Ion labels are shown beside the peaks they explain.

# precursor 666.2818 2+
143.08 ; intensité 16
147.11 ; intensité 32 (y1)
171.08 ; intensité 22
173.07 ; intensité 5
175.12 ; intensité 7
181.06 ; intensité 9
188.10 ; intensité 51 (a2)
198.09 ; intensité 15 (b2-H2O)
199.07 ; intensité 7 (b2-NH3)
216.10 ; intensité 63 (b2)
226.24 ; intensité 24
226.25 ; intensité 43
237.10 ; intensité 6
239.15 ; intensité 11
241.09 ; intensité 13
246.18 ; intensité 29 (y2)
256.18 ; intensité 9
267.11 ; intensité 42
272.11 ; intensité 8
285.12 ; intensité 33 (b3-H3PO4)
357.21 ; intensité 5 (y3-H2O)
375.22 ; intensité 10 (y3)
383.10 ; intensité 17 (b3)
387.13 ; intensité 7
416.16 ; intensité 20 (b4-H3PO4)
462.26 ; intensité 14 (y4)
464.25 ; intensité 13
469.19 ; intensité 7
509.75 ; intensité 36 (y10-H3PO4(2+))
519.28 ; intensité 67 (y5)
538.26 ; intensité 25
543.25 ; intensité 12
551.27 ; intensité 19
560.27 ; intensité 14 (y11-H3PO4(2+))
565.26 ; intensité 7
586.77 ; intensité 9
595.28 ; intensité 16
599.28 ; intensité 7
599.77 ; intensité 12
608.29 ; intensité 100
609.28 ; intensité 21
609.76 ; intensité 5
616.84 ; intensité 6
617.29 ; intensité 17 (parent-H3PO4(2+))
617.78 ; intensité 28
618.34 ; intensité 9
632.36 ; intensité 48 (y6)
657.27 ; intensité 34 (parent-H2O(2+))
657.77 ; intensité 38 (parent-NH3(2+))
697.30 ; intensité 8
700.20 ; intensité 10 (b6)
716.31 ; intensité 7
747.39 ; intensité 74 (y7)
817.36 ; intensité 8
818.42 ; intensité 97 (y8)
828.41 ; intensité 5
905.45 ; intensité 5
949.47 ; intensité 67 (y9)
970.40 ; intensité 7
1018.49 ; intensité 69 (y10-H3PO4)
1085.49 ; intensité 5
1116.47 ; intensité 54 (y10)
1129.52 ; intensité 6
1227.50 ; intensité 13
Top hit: NTS[+79.9663]MADLGSEVK
ID confidence: secure
Mods: phosphorylation on S3
Molecular formula: C50H87N14O24PS
Theoretical neutral mass: 1330.5476 Da
Backbone bonds with an ion: 10 of 11
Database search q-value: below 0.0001
From protein: E3 ubiquitin-protein ligase RHF2A (RHF2A, Q9ZT42)
Residues the ladder does not order: N1-T2

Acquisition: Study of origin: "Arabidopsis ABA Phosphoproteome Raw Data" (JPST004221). Origin (species): Arabidopsis thaliana. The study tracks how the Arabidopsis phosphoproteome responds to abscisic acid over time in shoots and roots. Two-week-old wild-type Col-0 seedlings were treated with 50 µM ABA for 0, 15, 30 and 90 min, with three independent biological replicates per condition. Recorded for this sample: strain: Col-0; genotype: wild type; material: root; treatment: abscisic acid (ABA); dose: 50 µM; time: 0 min; extract: phosphopeptide enrichment (HAMMOC). The protein sample was treated with trypsin for digestion. The mass spectrometer used was Q Exactive, with HCD as the fragmentation method.